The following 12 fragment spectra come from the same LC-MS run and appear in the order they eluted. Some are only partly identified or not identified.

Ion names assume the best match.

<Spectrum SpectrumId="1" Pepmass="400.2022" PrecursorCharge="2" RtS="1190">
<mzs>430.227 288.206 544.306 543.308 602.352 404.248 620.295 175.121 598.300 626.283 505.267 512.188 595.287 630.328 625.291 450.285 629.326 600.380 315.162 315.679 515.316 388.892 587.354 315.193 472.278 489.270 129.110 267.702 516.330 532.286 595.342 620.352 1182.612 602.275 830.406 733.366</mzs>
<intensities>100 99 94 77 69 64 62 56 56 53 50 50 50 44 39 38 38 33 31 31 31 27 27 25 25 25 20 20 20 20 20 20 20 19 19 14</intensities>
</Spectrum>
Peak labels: none made
Possible peptides: unidentified

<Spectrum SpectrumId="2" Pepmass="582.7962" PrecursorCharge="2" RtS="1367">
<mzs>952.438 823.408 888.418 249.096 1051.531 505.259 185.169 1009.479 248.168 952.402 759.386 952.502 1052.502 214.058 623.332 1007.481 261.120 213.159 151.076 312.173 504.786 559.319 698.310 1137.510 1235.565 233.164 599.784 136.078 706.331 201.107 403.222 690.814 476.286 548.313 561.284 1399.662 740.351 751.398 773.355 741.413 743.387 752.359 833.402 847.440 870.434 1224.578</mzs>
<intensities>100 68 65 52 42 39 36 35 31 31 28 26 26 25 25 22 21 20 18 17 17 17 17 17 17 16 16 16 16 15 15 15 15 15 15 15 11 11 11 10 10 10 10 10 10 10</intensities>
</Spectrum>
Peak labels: y2 +TK = 248.17, y4 +DL = 476.29, y5 +M(ox) = 623.33, y5^2 = 312.17, y6 +E = 752.36, y7 +A = 823.41, y8 +E = 952.44, y9 +V = 1051.53, b2 +IV = 213.16, y5-64 = 559.32, a2 = 185.17
Possible peptides:
1. IVEAEM(ox)DLTK | strong
Modified residues: oxidation on M6
Elemental formula: C49H85N11O19S
Mass error: +3.0 ppm

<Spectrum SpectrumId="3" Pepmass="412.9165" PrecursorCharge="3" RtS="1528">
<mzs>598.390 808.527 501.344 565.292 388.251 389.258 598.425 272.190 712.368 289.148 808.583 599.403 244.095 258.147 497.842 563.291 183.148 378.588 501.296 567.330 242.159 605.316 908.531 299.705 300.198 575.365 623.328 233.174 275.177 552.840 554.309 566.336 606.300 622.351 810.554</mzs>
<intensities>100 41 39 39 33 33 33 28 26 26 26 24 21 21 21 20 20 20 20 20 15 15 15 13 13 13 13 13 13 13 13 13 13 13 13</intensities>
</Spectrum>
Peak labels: y2 +QK = 275.18, y3 +I = 388.25, y4 +L = 501.34, y5 +P = 598.39, y5^2 = 299.71, y7 +PL = 808.53, b2 +NE = 244.10, y2-17 = 258.15, y10-18^2 = 552.84, y5 13C = 599.40
Possible peptides:
1. NEGKPLPLIQK | strong
Modified residues: none
Elemental formula: C56H97N15O16
Mass error: +3.1 ppm

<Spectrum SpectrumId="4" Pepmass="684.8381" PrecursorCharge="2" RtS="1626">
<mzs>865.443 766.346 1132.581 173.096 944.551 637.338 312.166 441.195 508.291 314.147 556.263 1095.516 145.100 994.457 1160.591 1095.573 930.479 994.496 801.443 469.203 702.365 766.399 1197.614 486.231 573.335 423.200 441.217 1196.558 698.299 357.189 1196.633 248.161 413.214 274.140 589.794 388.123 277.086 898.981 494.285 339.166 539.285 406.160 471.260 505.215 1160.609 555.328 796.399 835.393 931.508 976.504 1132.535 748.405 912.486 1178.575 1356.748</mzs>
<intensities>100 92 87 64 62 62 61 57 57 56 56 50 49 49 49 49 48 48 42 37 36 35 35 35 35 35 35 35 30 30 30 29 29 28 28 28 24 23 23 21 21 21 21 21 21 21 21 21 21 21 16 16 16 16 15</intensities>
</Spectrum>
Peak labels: y2 +TK = 248.16, y4 +M(ox)I = 508.29, y5 +E = 637.34, y6 +E = 766.35, y7 +V = 865.44, y8 +E = 994.46, y9 +T = 1095.52, y10 +T = 1196.56, b2 +TA = 173.10, b3 +T = 274.14, y6-64 = 702.37, y7-64 = 801.44, y8-64 = 930.48, y8-18 = 976.50, y10-64 = 1132.58, y10-18 = 1178.58, y10-18^2 = 589.79, b4-18 = 357.19, b5-18 = 486.23, a2 = 145.10
Possible peptides:
1. TATTEVEEM(ox)ITK | strong
Modified residues: oxidation on M9
Elemental formula: C56H97N13O24S
Mass error: +9.2 ppm

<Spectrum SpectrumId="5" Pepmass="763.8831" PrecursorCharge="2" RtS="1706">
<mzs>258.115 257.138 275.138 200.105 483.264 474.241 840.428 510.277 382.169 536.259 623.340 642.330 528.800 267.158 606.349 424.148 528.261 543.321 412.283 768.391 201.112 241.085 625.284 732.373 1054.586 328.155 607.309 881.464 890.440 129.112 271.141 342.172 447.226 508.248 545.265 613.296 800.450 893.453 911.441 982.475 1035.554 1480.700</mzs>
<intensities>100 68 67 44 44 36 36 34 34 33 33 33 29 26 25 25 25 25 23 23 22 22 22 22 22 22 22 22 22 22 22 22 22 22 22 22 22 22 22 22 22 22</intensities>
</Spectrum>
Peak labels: y2 +QQ = 275.14, y5 +AGA = 474.24, y6 +A = 545.27, b2 +QA = 200.11, b9 = 840.43, b10 +A = 911.44, b11 +A = 982.48, y2-17 = 258.12, y6-17 = 528.26, b7-18 = 623.34, b10-18 = 893.45, b12-18 = 1035.55, AQA internal = 271.14, PSVAQ internal = 483.26
Possible peptides:
1. QASPSVAQAAAAAGAQQ | strong
Modified residues: none
Elemental formula: C62H103N21O24
Mass error: +2.1 ppm

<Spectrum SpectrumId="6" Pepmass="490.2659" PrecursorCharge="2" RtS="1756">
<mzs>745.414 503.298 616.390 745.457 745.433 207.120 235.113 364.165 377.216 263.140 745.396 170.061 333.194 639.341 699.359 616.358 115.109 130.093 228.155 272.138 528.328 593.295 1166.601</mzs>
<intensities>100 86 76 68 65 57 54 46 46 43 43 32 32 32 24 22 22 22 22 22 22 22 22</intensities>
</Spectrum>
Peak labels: y3 +ASR = 333.19, y5 +GL = 503.30, y6 +L = 616.39, y7 +E = 745.43, b2 +AY = 235.11, b3 +E = 364.17, a2 = 207.12
Possible peptides:
1. AYELGLASR | strong
Modified residues: none
Elemental formula: C43H70N12O14
Mass error: +3.9 ppm

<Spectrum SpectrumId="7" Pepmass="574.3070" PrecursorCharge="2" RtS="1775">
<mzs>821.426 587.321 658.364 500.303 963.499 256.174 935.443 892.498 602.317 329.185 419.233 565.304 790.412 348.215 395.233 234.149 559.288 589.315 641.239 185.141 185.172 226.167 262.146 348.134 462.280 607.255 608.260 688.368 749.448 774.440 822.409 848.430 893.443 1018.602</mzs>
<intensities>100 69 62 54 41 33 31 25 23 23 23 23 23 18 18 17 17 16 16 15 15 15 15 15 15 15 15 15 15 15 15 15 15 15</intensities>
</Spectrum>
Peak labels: y5 = 587.32, y6 +A = 658.36, y7 +Y = 821.43, y9 +AA = 963.50, b3 +LAA = 256.17, parent-18^2 = 565.30
Possible peptides:
1. LAAAYASPLDR | strong
Modified residues: none
Elemental formula: C51H82N14O16
Mass error: -3.4 ppm

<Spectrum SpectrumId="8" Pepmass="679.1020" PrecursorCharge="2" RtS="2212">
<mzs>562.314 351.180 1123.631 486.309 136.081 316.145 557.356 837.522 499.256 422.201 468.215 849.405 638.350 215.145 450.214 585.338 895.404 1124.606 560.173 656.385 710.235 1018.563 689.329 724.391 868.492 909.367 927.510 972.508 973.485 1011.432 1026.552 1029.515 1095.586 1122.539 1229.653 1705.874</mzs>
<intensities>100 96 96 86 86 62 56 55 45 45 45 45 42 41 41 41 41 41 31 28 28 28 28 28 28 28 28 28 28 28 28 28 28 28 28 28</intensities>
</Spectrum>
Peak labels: none made
Possible peptides: unidentified

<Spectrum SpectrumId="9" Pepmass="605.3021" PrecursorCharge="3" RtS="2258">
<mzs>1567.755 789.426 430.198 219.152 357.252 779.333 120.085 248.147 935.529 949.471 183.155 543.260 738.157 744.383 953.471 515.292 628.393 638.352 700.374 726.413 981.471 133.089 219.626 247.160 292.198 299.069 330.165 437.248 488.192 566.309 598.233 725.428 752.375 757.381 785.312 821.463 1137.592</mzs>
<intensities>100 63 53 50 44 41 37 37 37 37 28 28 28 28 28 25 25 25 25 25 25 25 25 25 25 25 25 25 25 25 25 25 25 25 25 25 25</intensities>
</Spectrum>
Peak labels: none made
Possible peptides: no confident match

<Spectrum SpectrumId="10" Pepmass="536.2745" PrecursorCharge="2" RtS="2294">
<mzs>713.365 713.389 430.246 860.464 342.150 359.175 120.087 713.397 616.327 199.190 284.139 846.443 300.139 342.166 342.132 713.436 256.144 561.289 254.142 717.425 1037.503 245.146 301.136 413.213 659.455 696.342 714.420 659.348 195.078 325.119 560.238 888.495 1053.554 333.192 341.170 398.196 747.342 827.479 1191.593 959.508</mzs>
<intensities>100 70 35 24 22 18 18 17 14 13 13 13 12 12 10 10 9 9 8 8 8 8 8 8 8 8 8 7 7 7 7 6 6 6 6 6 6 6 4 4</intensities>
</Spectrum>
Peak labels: y3 +ASR = 333.19, y4 +P = 430.25, y5 +W = 616.33, y6 +P = 713.39, b3 +NPF = 359.18, b2-17 = 195.08, b3-17 = 342.15, PW-28 internal = 256.14, PW internal = 284.14
Possible peptides:
1. NPFPWPASR | very strong
Modified residues: none
Elemental formula: C51H70N14O12
Mass error: +4.4 ppm

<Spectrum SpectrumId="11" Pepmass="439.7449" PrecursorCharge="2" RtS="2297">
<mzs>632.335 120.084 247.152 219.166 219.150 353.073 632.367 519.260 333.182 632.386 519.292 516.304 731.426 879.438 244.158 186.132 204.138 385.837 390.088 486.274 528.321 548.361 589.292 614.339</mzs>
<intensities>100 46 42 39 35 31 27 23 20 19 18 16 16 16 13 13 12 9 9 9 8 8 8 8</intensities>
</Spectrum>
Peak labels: y2 +GK = 204.14, y3 +E = 333.18, y4 +W = 519.26, y5 +L = 632.34, y6 +V = 731.43, b2 +FV = 247.15, y5-18 = 614.34, b4-18 = 528.32, a1 = 120.08, a2 = 219.15
Possible peptides:
1. FVLWEGK | strong
Modified residues: none
Elemental formula: C44H63N9O10
Mass error: +6.2 ppm

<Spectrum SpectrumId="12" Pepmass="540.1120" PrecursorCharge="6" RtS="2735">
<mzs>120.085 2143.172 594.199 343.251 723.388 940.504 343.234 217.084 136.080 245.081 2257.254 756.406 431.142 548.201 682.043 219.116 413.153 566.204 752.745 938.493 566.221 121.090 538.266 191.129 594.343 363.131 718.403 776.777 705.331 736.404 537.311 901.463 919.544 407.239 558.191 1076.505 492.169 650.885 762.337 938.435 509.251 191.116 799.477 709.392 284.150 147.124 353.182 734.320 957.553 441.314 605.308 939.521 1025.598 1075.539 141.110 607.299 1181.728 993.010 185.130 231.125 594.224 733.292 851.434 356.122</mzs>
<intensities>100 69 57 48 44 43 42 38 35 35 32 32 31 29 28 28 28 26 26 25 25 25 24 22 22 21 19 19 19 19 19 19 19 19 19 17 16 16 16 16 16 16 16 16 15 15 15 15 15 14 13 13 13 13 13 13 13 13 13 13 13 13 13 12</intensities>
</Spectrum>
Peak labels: y3 +PVK = 343.23, y5 +GH = 537.31, y7 +GE = 723.39, y8 +Q = 851.43, y9 +S = 938.49, y10 +H = 1075.54, y10^2 = 538.27, y19^3 = 682.04, y20 +V = 2143.17, y21^3 +L = 752.75, b2 +DE = 245.08, b4 +EG = 431.14, b5 +Y = 594.20, y7-18^2 = 353.18, b3-18 = 356.12, a2 = 217.08, a5 = 566.20
Possible peptides:
1. DEEGYPAFALVNRVTGEAIKHSQGEGHPVK | strong
Modified residues: none
Elemental formula: C142H219N41O46
Mass error: +7.0 ppm

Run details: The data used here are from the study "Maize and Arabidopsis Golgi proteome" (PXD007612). Species listed for the study: Arabidopsis thaliana and Zea mays. The proteins underwent trypsin digestion. Note that the instrument was TripleTOF 5600.